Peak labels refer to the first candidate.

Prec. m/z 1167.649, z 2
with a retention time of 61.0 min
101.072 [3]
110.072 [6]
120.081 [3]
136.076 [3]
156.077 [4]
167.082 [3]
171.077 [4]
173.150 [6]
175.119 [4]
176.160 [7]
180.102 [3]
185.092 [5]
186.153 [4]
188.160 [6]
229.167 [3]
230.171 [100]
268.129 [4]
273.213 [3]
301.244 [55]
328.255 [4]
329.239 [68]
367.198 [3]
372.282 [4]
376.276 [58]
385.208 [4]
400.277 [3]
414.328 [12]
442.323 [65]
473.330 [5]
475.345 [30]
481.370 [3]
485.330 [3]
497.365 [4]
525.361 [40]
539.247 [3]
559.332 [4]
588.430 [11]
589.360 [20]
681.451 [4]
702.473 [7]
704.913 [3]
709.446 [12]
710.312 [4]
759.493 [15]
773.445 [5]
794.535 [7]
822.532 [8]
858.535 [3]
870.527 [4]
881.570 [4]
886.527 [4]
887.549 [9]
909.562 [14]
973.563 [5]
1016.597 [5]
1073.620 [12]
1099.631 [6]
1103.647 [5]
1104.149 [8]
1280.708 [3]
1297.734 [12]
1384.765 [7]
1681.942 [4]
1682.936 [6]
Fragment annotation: 376.276 (y1 +K(+229.16)), 475.345 (y2 +V), 588.430 (y3 +I), 702.473 (y4 +N), 759.493 (y5 +G), 887.549 (y6 +Q), 1016.597 (y7 +E), 329.239 (b1 +(+229.16)-V), 442.323 (b2 +L), 589.360 (b3 +M(+15.99)), 773.445 (b5 +PS), 886.527 (b6 +L), 973.563 (b7 +S), 870.527 (y6-17), 1099.631 (y8-64), 1297.734 (y10-64), 1384.765 (y11-64), 1681.942 (y14-64), 525.361 (b3-64), 709.446 (b5-64), 822.532 (b6-64), 909.562 (b7-64), 301.244 (a1), 414.328 (a2), 858.535 (a6), 167.082 (internal PS-18), 185.092 (internal PS), 385.208 (internal PSLS), 101.072 (imm(Q)), 230.171 (intact tag), 1682.936 (y14-64 isotope)
Sequence: (+229.16)-VLM(+15.99)PSLSPTM(+15.99)EQGNIVK(+229.16) [99%]
Formula: C96[13C]8H178N22[15N]2O31S2 | Explained intensity: 81% | Cleavages seen: 13 of 16 | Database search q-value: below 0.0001 | Protein: Pyruvate dehydrogenase protein X component, mitochondrial (Pdhx, Q8BKZ9) | Location: 59-75 | Organism: Mus musculus

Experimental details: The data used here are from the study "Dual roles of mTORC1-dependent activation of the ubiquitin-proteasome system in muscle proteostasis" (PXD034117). Origin (species): Mus musculus. Recorded for this sample: material: skeletal muscle. Protease for the digest: trypsin. Tandem mass spectra were obtained on Q Exactive HF.